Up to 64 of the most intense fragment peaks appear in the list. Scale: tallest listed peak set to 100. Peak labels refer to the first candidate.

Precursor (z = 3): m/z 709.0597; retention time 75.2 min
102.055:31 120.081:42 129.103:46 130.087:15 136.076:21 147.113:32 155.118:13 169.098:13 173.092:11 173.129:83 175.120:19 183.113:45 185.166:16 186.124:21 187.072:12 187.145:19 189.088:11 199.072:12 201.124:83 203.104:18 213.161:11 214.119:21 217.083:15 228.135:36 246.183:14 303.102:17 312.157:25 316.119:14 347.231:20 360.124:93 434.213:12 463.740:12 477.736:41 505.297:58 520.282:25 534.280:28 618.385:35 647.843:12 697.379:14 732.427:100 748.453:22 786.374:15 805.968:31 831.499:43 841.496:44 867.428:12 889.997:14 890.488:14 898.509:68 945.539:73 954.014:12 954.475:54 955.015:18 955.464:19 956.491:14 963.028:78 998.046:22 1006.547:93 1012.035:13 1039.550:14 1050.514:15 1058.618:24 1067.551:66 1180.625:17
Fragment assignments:
147.113 y1 +K
246.183 y2 +V
347.231 y3 +T
505.297 y5 +GT
618.385 y6 +I
732.427 y7 +N
831.499 y8 +V
945.539 y9 +N
1058.618 y10 +L
748.453 y14(2+)
805.968 y15(2+) +D
898.509 y17(2+) +NA
963.028 y18(2+) +E
1006.547 y19(2+) +S
201.124 b2 +LS
786.374 b7
954.475 b9 +PA
477.736 b9(2+)
1067.551 b10 +I
534.280 b10(2+)
1180.625 b11 +L
647.843 b12(2+) +N
697.379 b13(2+) +V
129.103 y1-H2O
130.087 y1-NH3
889.997 y17-NH3(2+)
183.113 b2-H2O
312.157 b3-H2O
1050.514 b10-NH3
173.129 a2
1039.550 a10
169.098 PA internal
186.124 NV-CO internal
187.072 AD internal
189.088 SE-CO internal
199.072 SE-H2O internal
203.104 TT internal
214.119 NV internal
217.083 SE internal
228.135 LN internal
102.055 imm E
First choice: LSENADRPAILNVNIGTTVK
Reliability: firm, 99%
Mods: none; Bonds covered: 16 of 19; Species: Marchantia polymorpha; Neutral mass: 2124.157 Da

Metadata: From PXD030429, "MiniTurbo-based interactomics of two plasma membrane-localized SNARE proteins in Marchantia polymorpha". The sample originates from Marchantia polymorpha. Peptides were produced with trypsin as the protease. Fragmentation: HCD; instrument: Q Exactive.